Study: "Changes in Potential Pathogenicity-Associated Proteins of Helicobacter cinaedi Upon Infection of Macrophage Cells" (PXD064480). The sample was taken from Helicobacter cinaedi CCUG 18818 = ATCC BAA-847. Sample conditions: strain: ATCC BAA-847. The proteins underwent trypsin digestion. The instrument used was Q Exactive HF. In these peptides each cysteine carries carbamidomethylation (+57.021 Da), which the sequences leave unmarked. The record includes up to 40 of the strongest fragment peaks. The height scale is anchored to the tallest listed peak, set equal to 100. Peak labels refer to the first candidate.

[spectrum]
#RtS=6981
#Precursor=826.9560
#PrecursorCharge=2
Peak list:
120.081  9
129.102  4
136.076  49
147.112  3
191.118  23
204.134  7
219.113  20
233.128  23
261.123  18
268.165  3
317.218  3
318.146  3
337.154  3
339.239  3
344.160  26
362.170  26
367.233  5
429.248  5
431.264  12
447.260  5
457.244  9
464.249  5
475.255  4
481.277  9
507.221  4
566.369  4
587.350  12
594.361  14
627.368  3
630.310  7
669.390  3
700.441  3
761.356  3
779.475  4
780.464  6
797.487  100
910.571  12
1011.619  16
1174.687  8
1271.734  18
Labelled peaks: 147.112 (y1 +K); 204.134 (y2 +G); 317.218 (y3 +I); 431.264 (y4 +N); 587.350 (y6 +GV); 700.441 (y7 +L); 797.487 (y8 +P); 910.571 (y9 +I); 1011.619 (y10 +T); 1174.687 (y11 +Y); 1271.734 (y12 +P); 219.113 (b2 +AF); 129.102 (y1-H2O); 780.464 (y8-NH3); 627.368 (y12-H2O++); 191.118 (a2); 233.128 (internal YP-CO); 261.123 (internal YP); 268.165 (internal PLG); 344.160 (internal PYT-H2O); 362.170 (internal PYT); 367.233 (internal PLGV); 475.255 (internal PYTI); 481.277 (internal PLGVN); 594.361 (internal PLGVNI); 120.081 (imm F); 136.076 (imm Y)
Ranked matches:
#1 AFYPYTIPLGVNIGK (0.99)
Modified residues: none | Chemical formula: C81H121N17O20 | Precursor error: +0.0 ppm | Intensity explained: 88% | Backbone bonds with an ion: 12 of 14 | Protein match: Dihydroorotate dehydrogenase (quinone) (pyrD, A0AAI8MMI6) | Position in protein: 135-149 | Organism: Helicobacter cinaedi | Precursor neutral mass: 1651.897 Da | Residues whose order the peaks leave open: A1-F2, G10-V11